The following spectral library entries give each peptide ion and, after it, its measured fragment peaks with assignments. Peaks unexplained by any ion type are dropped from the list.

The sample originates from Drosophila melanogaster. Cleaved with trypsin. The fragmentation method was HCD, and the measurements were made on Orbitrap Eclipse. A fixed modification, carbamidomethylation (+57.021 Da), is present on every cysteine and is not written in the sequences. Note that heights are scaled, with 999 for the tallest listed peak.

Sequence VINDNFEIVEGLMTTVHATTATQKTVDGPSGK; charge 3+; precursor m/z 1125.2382
(185.165, 530) [a(2)], (213.160, 228) [b(2)], (230.077, 228) [ND internal], (327.203, 99) [b(3)], (344.120, 140) [NDN internal], (388.219, 115) [y(4)], (442.230, 106) [b(4)], (445.241, 999) [y(5)], (491.188, 152) [NDNF internal], (539.247, 99) [b(5)-NH3],
(560.268, 293) [y(6)], (659.332, 158) [y(7)], (686.314, 104) [b(6)-NH3], (703.340, 105) [b(6)], (760.383, 196) [y(8)], (815.360, 115) [b(7)-NH3], (832.383, 114) [b(7)], (888.477, 107) [y(9)], (1117.581, 103) [y(11)], (1215.120, 101) [y(24)²⁺],
(1390.716, 222) [y(14)], (1461.753, 222) [y(15)], (1462.756, 252) [y(15) iso1], (1581.787, 104) [y(16)-NH3], (1598.811, 261) [y(16)], (1599.814, 387) [y(16) iso1]
Probability: 99%